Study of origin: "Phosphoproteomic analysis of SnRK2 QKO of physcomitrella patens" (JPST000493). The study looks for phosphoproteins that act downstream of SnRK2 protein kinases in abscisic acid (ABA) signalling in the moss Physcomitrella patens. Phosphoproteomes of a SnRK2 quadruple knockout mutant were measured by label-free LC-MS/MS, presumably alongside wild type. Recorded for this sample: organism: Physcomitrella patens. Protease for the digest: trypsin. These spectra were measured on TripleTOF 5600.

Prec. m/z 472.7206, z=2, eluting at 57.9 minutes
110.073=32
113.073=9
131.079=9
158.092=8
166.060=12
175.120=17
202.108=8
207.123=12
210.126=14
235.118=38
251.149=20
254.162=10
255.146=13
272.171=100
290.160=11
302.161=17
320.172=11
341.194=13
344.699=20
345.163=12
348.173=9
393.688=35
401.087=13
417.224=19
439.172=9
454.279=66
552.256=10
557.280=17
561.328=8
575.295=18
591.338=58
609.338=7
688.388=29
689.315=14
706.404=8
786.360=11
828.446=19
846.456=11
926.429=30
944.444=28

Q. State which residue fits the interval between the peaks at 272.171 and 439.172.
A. Gap of 167.001 observed, consistent with residue mass 166.998 for serine (S) with phosphorylation.

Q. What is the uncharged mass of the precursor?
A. M = (m/z − 1.00728) × 2 = 943.427 Da.

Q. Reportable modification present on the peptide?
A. Affirmative: phosphorylation on S6.

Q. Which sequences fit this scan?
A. GTPHLS(+79.97)PR - firm

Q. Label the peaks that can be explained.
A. 272.171 -> y2, 454.279 -> y4-H3PO4, 591.338 -> y5-H3PO4, 235.118 -> internal PH, 393.688 -> y6++, 110.073 -> immonium H, 688.388 -> y6-H3PO4, 944.444 -> parent, 251.149 -> internal HL, 344.699 -> y6-H3PO4++, 575.295 -> b6-H3PO4, 175.120 -> y1, 689.315 -> y5, 341.194 -> y3-H3PO4, 255.146 -> y2-NH3, 207.123 -> internal PH-CO, 345.163 -> y5++, 552.256 -> y4, 254.162 -> y2-H2O, 439.172 -> y3, 158.092 -> y1-NH3

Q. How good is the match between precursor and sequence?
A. Theoretical m/z 472.7211; mass error -1.1 ppm.